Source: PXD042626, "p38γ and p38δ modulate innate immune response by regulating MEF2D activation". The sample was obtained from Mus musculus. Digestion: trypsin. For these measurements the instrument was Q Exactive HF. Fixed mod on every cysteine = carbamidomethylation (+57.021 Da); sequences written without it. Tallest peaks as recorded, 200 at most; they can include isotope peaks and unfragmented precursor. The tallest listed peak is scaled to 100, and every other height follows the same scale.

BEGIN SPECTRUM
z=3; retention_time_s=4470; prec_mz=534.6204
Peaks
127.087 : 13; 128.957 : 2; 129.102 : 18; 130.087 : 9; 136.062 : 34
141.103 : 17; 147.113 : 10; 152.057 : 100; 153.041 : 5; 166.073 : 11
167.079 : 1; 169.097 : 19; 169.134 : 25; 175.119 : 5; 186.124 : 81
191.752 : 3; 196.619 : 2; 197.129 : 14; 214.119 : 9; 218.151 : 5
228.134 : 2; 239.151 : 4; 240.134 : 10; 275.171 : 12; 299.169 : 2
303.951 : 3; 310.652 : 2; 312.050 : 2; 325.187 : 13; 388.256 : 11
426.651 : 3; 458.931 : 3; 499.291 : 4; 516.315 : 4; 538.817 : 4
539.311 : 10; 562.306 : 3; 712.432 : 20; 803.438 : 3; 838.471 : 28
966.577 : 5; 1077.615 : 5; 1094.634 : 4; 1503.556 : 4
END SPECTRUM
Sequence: NVPVQKGS[+79.9663]PVQLGAK
Est. probability: 0.99
Competing matches: none found
Monoisotopic mass: 1600.8338 Da
Matched intensity: 43%
Cleavages seen: 7 of 14
Protein: FYN-binding protein 1 (Fyb1, O35601)
Position in protein: 215-229
Organism: Mus musculus
Precursor neutral mass: 1600.839 Da
Fragment assignments: 129.102 y1-H2O, 130.087 y1-NH3, 147.113 y1, 186.124 a2, 214.119 b2, 218.151 y2, 275.171 y3, 299.169 internal QLG, 325.187 b6-NH3++, 388.256 y4, 499.291 y5-NH3, 516.315 y5, 712.432 y7, 838.471 y9-H3PO4, 966.577 y10-H3PO4, 1094.634 y11-H3PO4